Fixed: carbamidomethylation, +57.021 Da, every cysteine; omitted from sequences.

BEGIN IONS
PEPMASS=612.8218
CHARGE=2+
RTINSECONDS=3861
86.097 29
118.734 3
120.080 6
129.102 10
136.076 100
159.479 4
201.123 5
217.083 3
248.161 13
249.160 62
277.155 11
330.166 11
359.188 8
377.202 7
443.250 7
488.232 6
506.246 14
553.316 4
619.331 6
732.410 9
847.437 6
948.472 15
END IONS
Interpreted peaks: 86.097 -> Imm-L/I, 129.102 -> y(1)-H2O, 136.076 -> Imm-Y, 217.083 -> internal TD, 248.161 -> y(2), 249.160 -> a(2), 277.155 -> b(2), 330.166 -> internal LTD, 359.188 -> y(3)-H2O, 377.202 -> y(3), 443.250 -> internal LTDL, 488.232 -> y(4)-H2O, 506.246 -> y(4), 619.331 -> y(5), 732.410 -> y(6), 847.437 -> y(7), 948.472 -> y(8)
Rank 1: YLTDLIEETK (confidence 0.99)
Modified residues: none | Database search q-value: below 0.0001 | Organism: Streptococcus pneumoniae | Precursor neutral mass: 1223.629 Da | Stretches of unproven order: Y1-L2, T9-K10

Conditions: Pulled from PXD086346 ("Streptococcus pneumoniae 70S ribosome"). Taxon: Streptococcus pneumoniae TIGR4. Conditions of this sample: strain: TIGR4; material: purified 70S ribosome; extract: in-gel trypsin digest, three gel slices. Peptides were generated by digestion with trypsin. Data were collected on Q Exactive HF.